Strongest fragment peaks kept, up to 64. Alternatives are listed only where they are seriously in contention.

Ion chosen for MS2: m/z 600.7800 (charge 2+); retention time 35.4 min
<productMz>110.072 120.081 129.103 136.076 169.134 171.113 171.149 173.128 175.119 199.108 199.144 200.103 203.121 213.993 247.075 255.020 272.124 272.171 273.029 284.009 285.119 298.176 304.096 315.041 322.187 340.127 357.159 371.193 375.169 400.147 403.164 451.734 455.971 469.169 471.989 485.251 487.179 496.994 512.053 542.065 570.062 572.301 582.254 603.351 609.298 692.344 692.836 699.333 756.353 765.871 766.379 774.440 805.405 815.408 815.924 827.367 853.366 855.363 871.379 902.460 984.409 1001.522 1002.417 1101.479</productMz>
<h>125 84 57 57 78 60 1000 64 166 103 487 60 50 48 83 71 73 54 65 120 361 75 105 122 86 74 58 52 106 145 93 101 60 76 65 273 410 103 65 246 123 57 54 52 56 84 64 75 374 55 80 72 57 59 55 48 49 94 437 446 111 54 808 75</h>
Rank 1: VVMDGVISDHE
How sure: 0.99
Other candidates: none found
Elemental formula: C50H81N13O19S
Mass error: -3.2 ppm
Explained intensity: 56%
Species: Homo sapiens
Measured neutral mass: 1199.545 Da
Stretches of unproven order: V6-I7, H10-E11
Ion assignments: 171.149 a2; 1002.417 y9; 199.144 b2; 871.379 y8; 487.179 y4; 756.353 y7; 285.119 y2; 400.147 y3; 110.072 immonium H; 984.409 y9-H2O; 304.096 internal MDG; 403.164 internal VMDG; 247.075 internal MD; 469.169 y4-H2O; 1101.479 y10; 699.333 y6; 340.127 internal SDH; 272.124 internal DGV; 582.254 y5-H2O; 853.366 y8-H2O

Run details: Taxonomy: Homo sapiens. Method used for fragmentation: HCD.